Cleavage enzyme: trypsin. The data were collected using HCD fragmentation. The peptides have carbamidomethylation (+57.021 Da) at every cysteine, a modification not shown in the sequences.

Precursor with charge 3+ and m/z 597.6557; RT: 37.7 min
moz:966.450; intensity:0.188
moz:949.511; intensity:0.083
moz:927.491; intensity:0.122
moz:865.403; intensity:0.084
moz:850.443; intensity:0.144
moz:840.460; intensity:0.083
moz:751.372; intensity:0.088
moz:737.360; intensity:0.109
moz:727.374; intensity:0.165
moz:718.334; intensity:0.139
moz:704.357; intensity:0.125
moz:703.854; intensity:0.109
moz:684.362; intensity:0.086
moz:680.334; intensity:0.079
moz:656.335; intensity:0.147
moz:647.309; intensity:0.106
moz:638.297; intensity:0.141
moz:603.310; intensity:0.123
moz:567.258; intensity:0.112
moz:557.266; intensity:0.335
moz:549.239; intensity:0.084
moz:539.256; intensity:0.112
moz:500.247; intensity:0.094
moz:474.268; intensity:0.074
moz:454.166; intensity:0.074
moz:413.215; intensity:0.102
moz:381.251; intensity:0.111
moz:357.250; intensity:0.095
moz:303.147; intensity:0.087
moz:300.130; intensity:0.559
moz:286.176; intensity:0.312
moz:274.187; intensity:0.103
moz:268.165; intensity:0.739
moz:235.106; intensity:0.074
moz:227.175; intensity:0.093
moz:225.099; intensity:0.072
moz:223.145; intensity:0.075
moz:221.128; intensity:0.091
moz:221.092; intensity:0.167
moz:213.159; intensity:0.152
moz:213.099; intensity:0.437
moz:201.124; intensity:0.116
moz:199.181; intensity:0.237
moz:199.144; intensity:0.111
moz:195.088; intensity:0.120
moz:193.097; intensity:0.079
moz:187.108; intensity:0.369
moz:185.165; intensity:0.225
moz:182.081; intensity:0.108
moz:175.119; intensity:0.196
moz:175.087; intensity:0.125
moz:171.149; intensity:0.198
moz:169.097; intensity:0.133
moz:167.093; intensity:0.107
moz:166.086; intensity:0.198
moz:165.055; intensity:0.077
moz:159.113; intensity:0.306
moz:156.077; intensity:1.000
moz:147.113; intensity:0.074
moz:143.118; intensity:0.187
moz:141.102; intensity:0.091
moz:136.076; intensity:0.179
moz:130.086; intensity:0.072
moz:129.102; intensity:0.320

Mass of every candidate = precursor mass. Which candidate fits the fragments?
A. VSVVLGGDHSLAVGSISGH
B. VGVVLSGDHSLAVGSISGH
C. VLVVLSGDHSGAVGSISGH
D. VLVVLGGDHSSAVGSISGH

A

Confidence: confident
Matched peaks:
156.077: y1
268.165: b3-H2O
300.130: y3
213.099: y2
187.108: b2
557.266: y6
286.176: b3
159.113: a2
185.165: VL-CO internal
171.149: VV-CO internal
727.374: y8
213.159: VL internal
656.335: y7
169.097: b2-H2O
704.357: y15(2+)+i
927.491: y10
195.088: y2-H2O
201.124: SL internal
539.256: y6-H2O
199.144: VV internal
703.854: y15(2+)
647.309: y14(2+)
413.215: y4
500.247: y5
840.460: y9
225.099: HS internal